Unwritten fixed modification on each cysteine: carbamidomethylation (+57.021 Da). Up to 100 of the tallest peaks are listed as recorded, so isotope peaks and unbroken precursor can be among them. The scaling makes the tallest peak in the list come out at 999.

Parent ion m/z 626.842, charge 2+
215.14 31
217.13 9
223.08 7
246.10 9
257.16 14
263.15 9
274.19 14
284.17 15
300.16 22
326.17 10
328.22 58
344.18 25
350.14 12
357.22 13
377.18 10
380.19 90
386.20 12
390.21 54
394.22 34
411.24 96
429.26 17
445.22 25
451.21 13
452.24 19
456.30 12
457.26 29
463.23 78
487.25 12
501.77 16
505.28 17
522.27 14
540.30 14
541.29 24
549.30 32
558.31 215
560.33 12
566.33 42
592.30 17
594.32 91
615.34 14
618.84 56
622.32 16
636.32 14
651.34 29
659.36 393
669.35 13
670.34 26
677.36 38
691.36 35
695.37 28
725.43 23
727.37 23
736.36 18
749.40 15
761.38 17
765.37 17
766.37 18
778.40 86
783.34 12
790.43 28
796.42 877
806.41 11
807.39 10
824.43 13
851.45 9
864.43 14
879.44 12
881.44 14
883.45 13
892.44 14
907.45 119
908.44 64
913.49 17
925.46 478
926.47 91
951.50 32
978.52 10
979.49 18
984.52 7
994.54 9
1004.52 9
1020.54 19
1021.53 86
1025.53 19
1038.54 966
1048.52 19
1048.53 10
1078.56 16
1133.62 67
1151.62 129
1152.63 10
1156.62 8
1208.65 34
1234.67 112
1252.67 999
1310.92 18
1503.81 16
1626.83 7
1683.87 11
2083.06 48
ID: TILEHTFHVR
Assignment confidence: 0.99
Modifications: none | Molecular formula: C57H89N17O15 | Intensity explained: 81% | Cleavages seen: 9 of 9 | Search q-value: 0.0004 | From protein: Glycine--tRNA ligase (Gars1, Q9CZD3) | Location: 577-586 | Organism: Mus musculus | Measured neutral mass: 1251.669 Da | Peptide ends: one end was not made by the enzyme
Explained peaks: prec at 1252.67 | y8 at 1038.54 | y6 at 796.42 | y7 at 925.46 | y5 at 659.36 | y4 at 558.31 | y9 at 1151.62 | y7-18 at 907.45 | y3 at 411.24 | b5 at 594.32 | y7 13C at 926.47 | int(LEH) at 380.19 | y8-17 at 1021.53 | y6-18 at 778.40 | y7^2 at 463.23 | y9-18 at 1133.62 | y7-17 at 908.44 | b3 at 328.22 | a5 at 566.33 | b6-18 at 677.36 | y3-17 at 394.22 | a8 at 951.50 | b2 at 215.14 | b4 at 457.26 | b6 at 695.37 | y4-17 at 541.29 | y8-18 at 1020.54 | b8 at 979.49 | b9 at 1078.56 | y2-17 at 257.16 | y2 at 274.19 | y4-18 at 540.30 | b7-18 at 824.43 | y9 13C at 1152.63

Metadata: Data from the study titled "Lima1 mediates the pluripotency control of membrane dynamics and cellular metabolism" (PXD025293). Organism of origin: Mus musculus. Conditions of this sample: treatment: proximity-dependent biotinylation of Lima1 interactors; extract: anti-biotin antibody enrichment of biotinylated peptides. Enzymatic digestion was performed using trypsin. Spectrometer: timsTOF Pro. Note that fragments of known charge are reported as if singly charged.